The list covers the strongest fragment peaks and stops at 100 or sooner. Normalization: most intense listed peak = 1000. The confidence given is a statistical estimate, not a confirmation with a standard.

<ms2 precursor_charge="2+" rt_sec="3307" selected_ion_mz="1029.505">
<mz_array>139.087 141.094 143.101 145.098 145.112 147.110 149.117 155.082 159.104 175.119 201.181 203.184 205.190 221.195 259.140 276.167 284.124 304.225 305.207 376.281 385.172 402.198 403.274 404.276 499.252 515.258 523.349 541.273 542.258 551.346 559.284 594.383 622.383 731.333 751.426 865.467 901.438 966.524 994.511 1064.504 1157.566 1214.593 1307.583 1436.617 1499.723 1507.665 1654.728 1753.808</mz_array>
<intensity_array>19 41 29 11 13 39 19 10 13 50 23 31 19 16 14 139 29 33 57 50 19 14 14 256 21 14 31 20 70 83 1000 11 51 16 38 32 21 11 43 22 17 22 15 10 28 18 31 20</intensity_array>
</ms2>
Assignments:
175.119	y1
276.167	y2
559.284	y5
731.333	y7
901.438	y9
1064.504	y10
1307.583	y12
1436.617	y13
1507.665	y14
1654.728	y15
404.276	b1
551.346	b2
622.383	b3
751.426	b4
865.467	b5
994.511	b6
1157.566	b7
1214.593	b8
1499.723	b11
259.140	y2-NH3
541.273	y5-H2O
542.258	y5-NH3
376.281	a1
523.349	a2
594.383	a3
155.082	int(PG)
284.124	int(PGE)
385.172	int(PGET)
Candidate sequences:
#1 (itraq8)-VFAENEYGIGDPGETR	near certain
Modified residues: an iTRAQ 8-plex tag on the N-terminus
Molecular formula: C83[13C]7H136N23[15N]O31
Theoretical neutral mass: 2057.0009 Da
Matched intensity: 83%
Cleavages seen: 12 of 15
Measured neutral mass: 2056.995 Da

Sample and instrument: The biological material was derived from Sus scrofa domesticus. The sample: run type: fraction series; strain: Duroc x Landrace x Large White crossbred; material: longissimus dorsi skeletal muscle; multiplexed diets: control (1.31% lysine), lysine deficiency (0.83% lysine), lysine rescue, pooled reference; fraction: 8. The digesting enzyme was trypsin. Fragmentation by HCD; spectra measured on Orbitrap Fusion.